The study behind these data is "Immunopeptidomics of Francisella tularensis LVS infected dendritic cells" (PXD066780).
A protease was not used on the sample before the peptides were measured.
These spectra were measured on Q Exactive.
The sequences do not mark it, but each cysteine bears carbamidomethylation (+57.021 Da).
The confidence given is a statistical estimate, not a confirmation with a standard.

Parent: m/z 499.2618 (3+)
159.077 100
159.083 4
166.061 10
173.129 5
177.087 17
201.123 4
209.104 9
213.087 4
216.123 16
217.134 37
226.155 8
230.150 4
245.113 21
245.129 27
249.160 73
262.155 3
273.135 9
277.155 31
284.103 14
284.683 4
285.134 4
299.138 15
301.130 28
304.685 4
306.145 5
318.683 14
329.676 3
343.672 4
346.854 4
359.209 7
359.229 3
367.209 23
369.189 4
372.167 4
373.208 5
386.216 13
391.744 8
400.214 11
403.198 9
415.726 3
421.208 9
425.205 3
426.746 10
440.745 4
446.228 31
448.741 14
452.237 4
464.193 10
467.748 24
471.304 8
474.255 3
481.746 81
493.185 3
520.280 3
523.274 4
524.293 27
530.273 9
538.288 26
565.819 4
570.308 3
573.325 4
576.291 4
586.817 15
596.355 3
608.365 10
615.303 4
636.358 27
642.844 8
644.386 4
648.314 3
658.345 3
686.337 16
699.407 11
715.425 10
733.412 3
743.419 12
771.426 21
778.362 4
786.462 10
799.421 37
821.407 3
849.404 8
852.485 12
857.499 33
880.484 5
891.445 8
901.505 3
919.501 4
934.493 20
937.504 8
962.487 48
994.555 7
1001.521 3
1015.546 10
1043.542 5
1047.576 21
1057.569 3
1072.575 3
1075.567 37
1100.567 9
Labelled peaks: 159.077: y2-H2O; 481.746: b8²⁺; 249.160: a2; 962.487: b8; 1075.567: b9; 446.228: b7²⁺; 277.155: b2; 538.288: b9²⁺; 1047.576: a9; 934.493: a8; 177.087: y2; 586.817: b10²⁺; 386.216: ASRA internal; 743.419: y7-H2O; 464.193: YYH internal; 403.198: y4-H2O; 421.208: y4; 891.445: b7; 306.145: y3-H2O; 919.501: y9; 372.167: YHA internal; 452.237: HASR internal; 1057.569: b9-H2O; 415.726: y8-H2O²⁺; 648.314: b5
Best match: IYYHASRAIPFGT (confidence 99%)
Precursor mass error: +1.1 ppm; Intensity explained: 45%; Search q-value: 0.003; Species: Mus musculus; Order taken from the database: I1-Y2, Y3-H4, S6-R7, G12-T13